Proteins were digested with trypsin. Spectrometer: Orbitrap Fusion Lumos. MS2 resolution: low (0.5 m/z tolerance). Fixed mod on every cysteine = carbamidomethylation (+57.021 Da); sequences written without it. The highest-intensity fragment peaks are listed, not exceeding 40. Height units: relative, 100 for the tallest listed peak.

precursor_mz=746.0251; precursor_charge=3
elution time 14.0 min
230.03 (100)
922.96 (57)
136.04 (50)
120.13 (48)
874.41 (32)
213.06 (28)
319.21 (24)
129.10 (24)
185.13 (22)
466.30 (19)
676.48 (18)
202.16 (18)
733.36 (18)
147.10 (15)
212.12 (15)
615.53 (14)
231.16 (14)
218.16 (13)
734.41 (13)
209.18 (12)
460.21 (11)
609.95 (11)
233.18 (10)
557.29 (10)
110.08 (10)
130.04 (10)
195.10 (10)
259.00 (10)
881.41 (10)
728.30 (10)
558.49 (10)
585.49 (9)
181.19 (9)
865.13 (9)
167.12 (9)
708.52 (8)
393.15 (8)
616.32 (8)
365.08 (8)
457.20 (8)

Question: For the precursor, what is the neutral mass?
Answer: Neutral mass: 2235.053 Da; formula: (m/z − 1.00728) × 3.

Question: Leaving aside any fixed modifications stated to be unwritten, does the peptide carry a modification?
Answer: None.

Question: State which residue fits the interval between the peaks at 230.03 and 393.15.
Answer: The distance between the peaks is 163.12, which fits the residue mass of tyrosine (Y), 163.06.

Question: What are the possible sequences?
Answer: DNYPPSFKYEDFGPLFTAK
Certainty: 99%

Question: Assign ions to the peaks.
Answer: immonium F at 120.13, y1-H2O at 129.10, immonium Y at 136.04, y1 at 147.10, a2 at 202.16, b2-H2O at 212.12, b2-NH3 at 213.06, y2 at 218.16, b2 at 230.03, y3 at 319.21, a3 at 365.08, b3 at 393.15, y4 at 466.30, y16+++ at 615.53, y6 at 676.48, y12++ at 708.52, y7 at 733.36, y15-H2O++ at 865.13, y15++ at 874.41, y16++ at 922.96

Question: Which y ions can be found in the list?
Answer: y1, y2, y3, y4, y6, y7, y12, y15 and y16.